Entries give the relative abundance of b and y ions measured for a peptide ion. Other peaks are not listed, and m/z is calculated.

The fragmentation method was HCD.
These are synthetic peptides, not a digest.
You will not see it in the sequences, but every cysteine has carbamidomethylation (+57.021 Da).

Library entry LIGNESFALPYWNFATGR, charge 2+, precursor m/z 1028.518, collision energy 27
227.175	5% = b2
232.140	3% = y2
333.188	4% = y3
398.240	3% = b4
404.225	4% = y4
527.282	6% = b5
551.294	4% = y5
614.314	2% = b6
665.337	8% = y6
761.383	2% = b7
832.420	11% = b8
851.416	6% = y7
945.504	6% = b9
1014.479	3% = y8
1111.532	100% = y9
1224.616	19% = y10
1295.653	15% = y11
1442.722	6% = y12
1529.754	8% = y13
1658.796	2% = y14
1829.861	2% = y16

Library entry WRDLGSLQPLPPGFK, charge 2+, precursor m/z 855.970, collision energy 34
147.113	4% = y1
294.181	4% = y2
343.188	3% = b2
351.203	4% = y3
414.722	2% = b7 2+
448.255	21% = y4
458.215	4% = b3
478.751	7% = b8 2+
545.308	100% = y5
715.352	4% = b6
755.445	6% = y7
828.436	7% = b7
956.495	31% = b8
1053.548	5% = b9
1166.632	52% = b10
1417.759	2% = b13

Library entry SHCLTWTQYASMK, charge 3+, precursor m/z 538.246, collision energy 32
147.113	24% = y1
225.098	43% = b2
278.153	16% = y2
365.185	31% = y3
385.129	44% = b3
393.174	7% = b6 2+
414.700	3% = y7 2+
436.222	40% = y4
443.697	4% = b7 2+
498.213	20% = b4
507.739	2% = y8 2+
558.263	3% = y9 2+
599.286	100% = y5
727.344	48% = y6
763.350	2% = y12 2+
785.340	21% = b6
828.392	44% = y7
886.388	6% = b7
1014.471	12% = y8

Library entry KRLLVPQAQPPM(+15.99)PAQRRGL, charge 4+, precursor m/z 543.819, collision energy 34
132.102	8% = y1
189.123	2% = y2
256.189	2% = b4 2+
285.203	2% = b2
305.724	8% = b5 2+
347.859	2% = y9 3+
354.250	14% = b6 2+
380.210	13% = y10 3+
398.287	2% = b3
399.241	5% = y7 2+
418.279	23% = b7 2+
453.798	17% = b8 2+
472.758	2% = y8 2+
511.371	13% = b4
517.827	11% = b9 2+
521.285	15% = y9 2+
521.612	14% = y14 3+
569.811	100% = y10 2+
610.440	57% = b5
633.840	14% = y11 2+
669.359	31% = y12 2+
733.388	8% = y13 2+
781.915	10% = y14 2+
835.551	5% = b7
906.588	6% = b8
1034.647	1% = b9

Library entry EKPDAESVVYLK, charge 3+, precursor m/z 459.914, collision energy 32
147.113	41% = y1
258.145	9% = b2
260.197	58% = y2
261.668	4% = y4 2+
311.202	2% = y5 2+
423.260	70% = y3
470.225	3% = b4
478.240	3% = b9 2+
522.329	100% = y4
541.262	13% = b5
560.798	2% = y10 2+
621.397	23% = y5
670.304	6% = b6
708.429	41% = y6
757.336	8% = b7
837.472	4% = y7
856.405	2% = b8
908.509	1% = y8
1023.536	1% = y9

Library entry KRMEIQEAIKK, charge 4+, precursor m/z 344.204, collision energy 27
147.113	55% = y1
194.650	15% = y3 2+
230.168	43% = y4 2+
273.147	3% = b4 2+
275.208	100% = y2
277.176	3% = y7 3+
329.689	65% = b5 2+
358.719	10% = y6 2+
388.292	80% = y3
393.718	23% = b6 2+
409.901	8% = b10 3+
415.261	18% = y7 2+
415.904	33% = y10 3+
416.244	20% = b3
458.239	33% = b7 2+
459.329	63% = y4
479.782	10% = y8 2+
493.758	10% = b8 2+
545.286	18% = b4
588.372	40% = y5
658.370	20% = b5
716.430	18% = y6
786.429	8% = b6
829.514	3% = y7

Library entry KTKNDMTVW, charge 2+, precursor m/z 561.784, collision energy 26
205.097	87% = y1
230.150	3% = b2
304.166	25% = y2
358.245	3% = b3
405.213	2% = y3
410.205	12% = b7 2+
459.739	54% = b8 2+
472.288	1% = b4
536.254	2% = y4
587.315	7% = b5
718.355	11% = b6
819.403	32% = b7
893.419	3% = y7
918.471	100% = b8
994.466	8% = y8

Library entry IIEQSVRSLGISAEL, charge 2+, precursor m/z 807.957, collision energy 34
132.102	30% = y1
227.175	80% = b2
261.145	28% = y2
332.182	7% = y3
356.218	17% = b3
419.214	7% = y4
457.259	6% = b8 2+
484.277	6% = b4
532.298	2% = y5
542.311	13% = b10 2+
571.309	7% = b5
642.370	6% = b12 2+
670.377	2% = b6
677.888	2% = b13 2+
742.409	2% = b14 2+
826.478	20% = b7
913.510	26% = b8
945.536	20% = y9
1026.594	33% = b9
1044.605	11% = y10
1083.616	100% = b10
1131.637	28% = y11
1196.700	57% = b11
1259.695	24% = y12
1283.732	26% = b12
1354.769	26% = b13
1388.738	59% = y13
1483.812	9% = b14
1501.822	6% = y14

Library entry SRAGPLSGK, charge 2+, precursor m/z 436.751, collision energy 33
147.113	73% = y1
204.134	90% = y2
235.130	31% = b5 2+
244.140	13% = b2
291.166	81% = y3
291.672	4% = b6 2+
315.178	7% = b3
335.188	4% = b7 2+
372.199	56% = b4
393.235	4% = y8 2+
404.250	4% = y4
469.252	14% = b5
501.303	9% = y5
558.325	8% = y6
582.336	100% = b6
629.362	21% = y7
669.368	64% = b7
726.389	58% = b8

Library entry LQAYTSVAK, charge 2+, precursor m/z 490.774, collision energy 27
147.113	4% = y1
218.150	5% = y2
242.150	42% = b2
313.187	8% = b3
317.218	2% = y3
334.684	2% = y6 2+
404.250	5% = y4
434.232	5% = y8 2+
505.298	9% = y5
668.361	18% = y6
739.398	100% = y7
867.457	13% = y8

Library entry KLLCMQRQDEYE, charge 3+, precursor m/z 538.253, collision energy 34
148.060	100% = y1
242.186	9% = b2
311.124	16% = y2
355.270	5% = b3
465.754	3% = b7 2+
515.301	3% = b4
529.784	6% = b8 2+
587.297	33% = b9 2+
646.341	3% = b5
651.818	43% = b10 2+
733.350	6% = b11 2+

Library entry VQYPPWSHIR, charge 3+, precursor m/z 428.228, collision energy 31
175.119	10% = y1
228.134	25% = b2
288.203	4% = y2
349.690	2% = y5 2+
391.198	3% = b3
398.217	45% = y6 2+
425.262	7% = y3
446.743	89% = y7 2+
512.294	25% = y4
528.275	2% = y8 2+
698.373	20% = y5
795.426	100% = y6
892.479	18% = y7

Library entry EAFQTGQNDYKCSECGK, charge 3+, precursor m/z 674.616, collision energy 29
147.113	2% = y1
201.087	13% = b2
204.134	5% = y2
348.155	2% = b3
364.165	9% = y3
370.639	1% = y6 2+
434.686	3% = y7 2+
476.214	2% = b4
493.208	3% = y4
516.218	13% = y8 2+
573.731	3% = y9 2+
577.262	1% = b5
580.240	8% = y5
630.753	11% = y10 2+
694.782	5% = y11 2+
723.293	59% = y12 2+
740.270	17% = y6
765.320	11% = b13 2+
773.817	100% = y13 2+
829.841	27% = b14 2+
837.846	19% = y14 2+
868.365	7% = y7
911.380	19% = y15 2+
946.899	3% = y16 2+
1031.428	8% = y8
1146.455	3% = y9
1260.498	4% = y10
1445.578	1% = y12